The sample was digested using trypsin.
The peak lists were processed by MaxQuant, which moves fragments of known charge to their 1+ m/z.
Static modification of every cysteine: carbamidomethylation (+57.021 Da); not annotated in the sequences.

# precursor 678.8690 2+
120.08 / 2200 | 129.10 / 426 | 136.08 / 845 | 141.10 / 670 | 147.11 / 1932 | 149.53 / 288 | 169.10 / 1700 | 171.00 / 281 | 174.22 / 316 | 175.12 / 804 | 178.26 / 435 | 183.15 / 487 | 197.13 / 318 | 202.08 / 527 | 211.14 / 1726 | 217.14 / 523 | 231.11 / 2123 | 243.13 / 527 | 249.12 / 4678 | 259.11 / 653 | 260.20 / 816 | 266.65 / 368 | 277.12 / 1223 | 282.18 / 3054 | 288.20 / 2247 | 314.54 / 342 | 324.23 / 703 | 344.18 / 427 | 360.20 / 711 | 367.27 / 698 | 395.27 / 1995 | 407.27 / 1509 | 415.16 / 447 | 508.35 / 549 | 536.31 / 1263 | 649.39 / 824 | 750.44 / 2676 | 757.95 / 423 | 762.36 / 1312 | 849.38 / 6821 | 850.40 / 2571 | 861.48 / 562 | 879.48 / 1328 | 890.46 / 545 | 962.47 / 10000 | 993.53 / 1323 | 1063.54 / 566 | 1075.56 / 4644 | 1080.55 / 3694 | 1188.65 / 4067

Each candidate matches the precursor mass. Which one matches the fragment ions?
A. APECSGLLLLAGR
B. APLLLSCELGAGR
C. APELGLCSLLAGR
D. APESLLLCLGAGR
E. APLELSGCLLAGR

Final answer: B, APLLLSCELGAGR.

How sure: 99%
Ions assigned: y1 = 175.12 | y4 = 360.20 | y7 = 762.36 | y8 = 849.38 | y9 = 962.47 | y10 = 1075.56 | y11 = 1188.65 | b2 = 169.10 | b3 = 282.18 | b4 = 395.27 | b5 = 508.35 | a2 = 141.10 | a4 = 367.27 | PL-CO internal = 183.15 | PL internal = 211.14 | EL internal = 243.13 | PLL internal = 324.23